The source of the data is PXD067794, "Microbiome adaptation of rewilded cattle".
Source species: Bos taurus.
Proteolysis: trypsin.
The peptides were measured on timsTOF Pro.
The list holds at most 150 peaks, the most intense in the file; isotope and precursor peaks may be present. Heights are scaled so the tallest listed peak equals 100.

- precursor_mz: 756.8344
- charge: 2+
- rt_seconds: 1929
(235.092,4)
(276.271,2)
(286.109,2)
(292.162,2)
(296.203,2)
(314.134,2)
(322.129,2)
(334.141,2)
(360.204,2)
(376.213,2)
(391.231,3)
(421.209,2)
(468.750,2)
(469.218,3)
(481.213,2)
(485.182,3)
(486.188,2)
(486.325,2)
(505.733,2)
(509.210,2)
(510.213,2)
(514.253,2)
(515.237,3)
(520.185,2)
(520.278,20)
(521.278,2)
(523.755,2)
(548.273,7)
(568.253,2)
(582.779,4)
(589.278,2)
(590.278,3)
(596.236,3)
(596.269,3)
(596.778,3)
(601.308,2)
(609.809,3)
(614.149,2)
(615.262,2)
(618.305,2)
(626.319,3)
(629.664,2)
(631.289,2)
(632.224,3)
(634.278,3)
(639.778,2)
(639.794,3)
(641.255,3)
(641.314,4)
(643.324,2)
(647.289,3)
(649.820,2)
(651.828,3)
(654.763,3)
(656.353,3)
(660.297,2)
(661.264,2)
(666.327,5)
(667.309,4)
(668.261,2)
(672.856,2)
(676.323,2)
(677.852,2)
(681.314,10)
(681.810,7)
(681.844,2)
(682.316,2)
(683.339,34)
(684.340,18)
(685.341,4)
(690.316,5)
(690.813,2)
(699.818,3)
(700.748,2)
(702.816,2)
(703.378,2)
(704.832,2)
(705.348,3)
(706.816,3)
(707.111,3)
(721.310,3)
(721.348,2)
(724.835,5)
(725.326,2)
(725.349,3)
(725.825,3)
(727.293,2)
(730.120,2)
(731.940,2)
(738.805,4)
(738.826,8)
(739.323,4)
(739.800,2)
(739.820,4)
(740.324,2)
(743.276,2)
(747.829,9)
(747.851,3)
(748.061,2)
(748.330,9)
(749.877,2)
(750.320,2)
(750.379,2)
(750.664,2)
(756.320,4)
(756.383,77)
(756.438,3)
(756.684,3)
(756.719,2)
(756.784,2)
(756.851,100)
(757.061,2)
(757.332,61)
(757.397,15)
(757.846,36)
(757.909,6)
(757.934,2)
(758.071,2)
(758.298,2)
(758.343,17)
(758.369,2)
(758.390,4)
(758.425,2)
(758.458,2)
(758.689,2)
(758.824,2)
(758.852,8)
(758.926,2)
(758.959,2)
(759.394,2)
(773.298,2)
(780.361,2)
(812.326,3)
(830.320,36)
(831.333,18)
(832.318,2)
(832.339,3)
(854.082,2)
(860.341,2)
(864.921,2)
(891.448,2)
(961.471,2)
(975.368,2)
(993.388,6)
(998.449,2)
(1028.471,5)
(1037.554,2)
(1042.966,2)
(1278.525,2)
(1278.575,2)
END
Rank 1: YKVEYPTM[Oxidation]YSTD (0.98)
PTMs: oxidation on M8; Formula: C68H97N13O24S; Cleavages seen: 9 of 11; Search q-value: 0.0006; Measured neutral mass: 1511.654 Da; Residues the ladder does not order: Y1-K2, P6-T7
Assigned peaks:
ion	m/z
y2+	235.092
y3+	322.129
y4+	485.182
y5+	632.224
y7+	830.320
y8+	993.388
b2+	292.162
b3+	391.231
b4+	520.278
b5+	683.339
b8+	1028.471
b9++	596.269
b10+	1278.575
b10++	639.794
b11++	690.316
y7-H2O+	812.326
y8-H2O+	975.368
b8-H2O++	505.733
b10-NH3++	631.289
b11-H2O++	681.314
prec-CH4SO++	724.835
prec-H2O++	747.829
YPTM[Oxidation] internal	509.210
PTM[Oxidation]YS internal	596.236
y4+ isotope	486.188
b4+ isotope	521.278
b11-H2O++ isotope	681.810
b11-H2O++ 2nd isotope	682.316
b5+ isotope	684.340
b5+ 2nd isotope	685.341
b11++ isotope	690.813
prec-H2O++ isotope	748.330